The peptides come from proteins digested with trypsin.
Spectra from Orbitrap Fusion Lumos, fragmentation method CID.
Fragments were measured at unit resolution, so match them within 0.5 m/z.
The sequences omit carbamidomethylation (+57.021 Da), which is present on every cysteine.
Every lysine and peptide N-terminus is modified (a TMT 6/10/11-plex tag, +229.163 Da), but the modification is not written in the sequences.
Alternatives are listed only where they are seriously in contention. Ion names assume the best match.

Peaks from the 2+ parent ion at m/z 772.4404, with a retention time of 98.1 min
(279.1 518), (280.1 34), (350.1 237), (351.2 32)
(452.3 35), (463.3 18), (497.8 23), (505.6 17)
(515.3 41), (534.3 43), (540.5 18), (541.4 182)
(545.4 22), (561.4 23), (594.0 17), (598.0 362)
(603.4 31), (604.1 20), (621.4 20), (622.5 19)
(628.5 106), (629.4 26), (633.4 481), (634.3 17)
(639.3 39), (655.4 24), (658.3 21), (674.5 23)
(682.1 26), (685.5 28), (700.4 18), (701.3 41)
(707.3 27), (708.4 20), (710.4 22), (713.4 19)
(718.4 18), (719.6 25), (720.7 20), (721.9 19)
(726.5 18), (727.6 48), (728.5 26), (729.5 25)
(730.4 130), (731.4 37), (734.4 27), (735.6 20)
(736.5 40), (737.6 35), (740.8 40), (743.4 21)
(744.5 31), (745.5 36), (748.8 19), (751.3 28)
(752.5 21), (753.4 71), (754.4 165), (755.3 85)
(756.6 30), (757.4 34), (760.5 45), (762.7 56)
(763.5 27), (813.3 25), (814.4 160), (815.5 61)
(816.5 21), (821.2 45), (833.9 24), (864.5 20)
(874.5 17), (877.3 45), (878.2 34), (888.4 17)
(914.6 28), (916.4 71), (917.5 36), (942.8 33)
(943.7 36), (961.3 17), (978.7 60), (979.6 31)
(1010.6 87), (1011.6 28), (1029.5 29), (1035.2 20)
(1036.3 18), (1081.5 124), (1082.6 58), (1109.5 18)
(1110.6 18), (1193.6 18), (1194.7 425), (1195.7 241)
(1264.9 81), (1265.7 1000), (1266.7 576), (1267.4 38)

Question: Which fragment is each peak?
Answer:
- 279.1: y2 +PY
- 350.1: y3 +A
- 534.3: y5 +AI
- 633.4: y6 +V
- 730.4: y7 +P
- 916.4: y8 +W
- 1029.5: y9 +I
- 515.3: b3 +DGI
- 628.5: b4 +I
- 814.4: b5 +W
- 1010.6: b7 +PV
- 1081.5: b8 +A
- 1194.7: b9 +I
- 1265.7: b10 +A
- 351.2: y3 iso1
- 629.4: b4 iso1
- 634.3: y6 iso1
- 731.4: y7 iso1
- 815.5: b5 iso1
- 917.5: y8 iso1
- 1011.6: b7 iso1
- 1082.6: b8 iso1
- 1195.7: b9 iso1
- 1266.7: b10 iso1

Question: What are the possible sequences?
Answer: DGIIWPVAIAPY (confident, 99%)

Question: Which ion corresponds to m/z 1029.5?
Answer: The annotation at m/z 1029.5 is y9, which stands for the last 9 residues (IWPVAIAPY), charge 1+.

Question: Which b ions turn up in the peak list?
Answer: b3, b4, b5, b7, b8, b9 and b10.

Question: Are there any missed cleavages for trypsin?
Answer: Zero missed sites.

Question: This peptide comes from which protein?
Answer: Proline--tRNA ligase (proS, Q31LT0), residues 490 to 501; it is shared, with other genes numbering 1.